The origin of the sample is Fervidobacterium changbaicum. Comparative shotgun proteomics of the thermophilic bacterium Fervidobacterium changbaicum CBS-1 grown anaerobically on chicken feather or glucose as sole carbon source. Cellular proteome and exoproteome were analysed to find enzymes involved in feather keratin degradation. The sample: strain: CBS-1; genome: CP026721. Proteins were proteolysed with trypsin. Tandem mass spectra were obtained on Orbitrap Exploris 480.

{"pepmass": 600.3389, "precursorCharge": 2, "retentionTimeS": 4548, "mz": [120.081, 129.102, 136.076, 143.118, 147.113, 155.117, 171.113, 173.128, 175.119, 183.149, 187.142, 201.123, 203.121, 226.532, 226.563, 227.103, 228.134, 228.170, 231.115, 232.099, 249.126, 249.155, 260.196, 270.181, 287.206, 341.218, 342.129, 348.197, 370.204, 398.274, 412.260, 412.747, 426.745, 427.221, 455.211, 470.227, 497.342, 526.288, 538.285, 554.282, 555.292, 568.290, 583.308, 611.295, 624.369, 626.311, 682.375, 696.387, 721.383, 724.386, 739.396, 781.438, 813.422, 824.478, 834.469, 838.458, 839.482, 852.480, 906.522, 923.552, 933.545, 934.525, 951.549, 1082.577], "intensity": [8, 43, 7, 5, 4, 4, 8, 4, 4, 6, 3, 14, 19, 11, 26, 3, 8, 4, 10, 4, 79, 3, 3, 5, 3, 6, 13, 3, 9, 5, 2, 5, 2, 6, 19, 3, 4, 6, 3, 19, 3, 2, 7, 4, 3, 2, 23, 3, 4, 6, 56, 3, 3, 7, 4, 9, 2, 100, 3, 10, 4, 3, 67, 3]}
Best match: IGVKPEDIVMV, 99%
Mods: none; Molecular formula: C54H94N12O16S; Matched intensity: 61%; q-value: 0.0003; From protein: 4Fe-4S dicluster domain-containing protein (CBS1_09600, A0ABX5QU33)
Fragment annotation: b(8) 852.480, y(2) 249.126, b(9) 951.549, b(7) 739.396, PEDIV internal 554.282, PEDI internal 455.211, PED internal 342.129, a(9) 923.552, y(2)-H2O 231.115, b(7)^2 370.204, b(2) 171.113, a(2) 143.118, b(4) 398.274, b(3) 270.181, VK internal 228.170, b(9)-H2O 933.545, b(8)-H2O 834.469, b(7)-H2O 721.383, b(6) 624.369, PE internal 227.103, b(10) 1082.577, y(3) 348.197, b(9)-NH3 934.525, KPED internal 470.227, b(8)^2 426.745